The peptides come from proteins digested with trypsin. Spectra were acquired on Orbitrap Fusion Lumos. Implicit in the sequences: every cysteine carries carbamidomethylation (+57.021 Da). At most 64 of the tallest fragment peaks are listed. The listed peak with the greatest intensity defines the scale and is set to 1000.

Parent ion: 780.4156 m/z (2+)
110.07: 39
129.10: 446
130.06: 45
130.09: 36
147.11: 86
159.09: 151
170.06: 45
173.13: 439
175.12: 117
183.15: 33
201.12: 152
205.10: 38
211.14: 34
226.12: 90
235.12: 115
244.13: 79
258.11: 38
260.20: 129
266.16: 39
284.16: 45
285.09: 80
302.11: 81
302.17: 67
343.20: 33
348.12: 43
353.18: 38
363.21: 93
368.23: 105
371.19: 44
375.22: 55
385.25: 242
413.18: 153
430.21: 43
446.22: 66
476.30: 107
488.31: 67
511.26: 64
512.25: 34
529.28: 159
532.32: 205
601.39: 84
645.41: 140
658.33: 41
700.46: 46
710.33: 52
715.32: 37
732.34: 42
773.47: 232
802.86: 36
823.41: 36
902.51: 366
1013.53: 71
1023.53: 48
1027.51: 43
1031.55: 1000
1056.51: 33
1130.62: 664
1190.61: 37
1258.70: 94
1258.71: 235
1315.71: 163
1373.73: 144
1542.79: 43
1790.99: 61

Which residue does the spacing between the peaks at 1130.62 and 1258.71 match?
Spacing 128.09 -> lysine (K), residue mass 128.09.

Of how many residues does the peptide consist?
It has 12 residues.

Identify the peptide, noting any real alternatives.
WDKVEEQLFPLR
Est. probability: 99%

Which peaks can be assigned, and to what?
imm W at 159.09, y1 at 175.12, internal PL-CO at 183.15, internal PL at 211.14, internal DK at 244.13, internal EQ at 258.11, b2 at 302.11, internal DKV at 343.20, y3-NH3 at 368.23, internal EQL at 371.19, y3 at 385.25, b3-NH3 at 413.18, b3 at 430.21, b4-H2O at 511.26, b4-NH3 at 512.25, b4 at 529.28, y4 at 532.32, y5 at 645.41, y6 at 773.47, y7 at 902.51, y8-H2O at 1013.53, y8 at 1031.55, y9 at 1130.62, y10 at 1258.71, y11 at 1373.73

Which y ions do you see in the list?
y1, y3, y4, y5, y6, y7, y8, y9, y10 and y11.

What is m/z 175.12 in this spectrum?
m/z 175.12: y1, the last residue (R), charge 1+.

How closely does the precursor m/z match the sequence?
Against the calculated m/z of 780.4145, the error is +1.5 ppm.

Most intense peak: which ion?
The ion y8 accounts for m/z 1031.55: the last 8 residues (EEQLFPLR), charge 1+.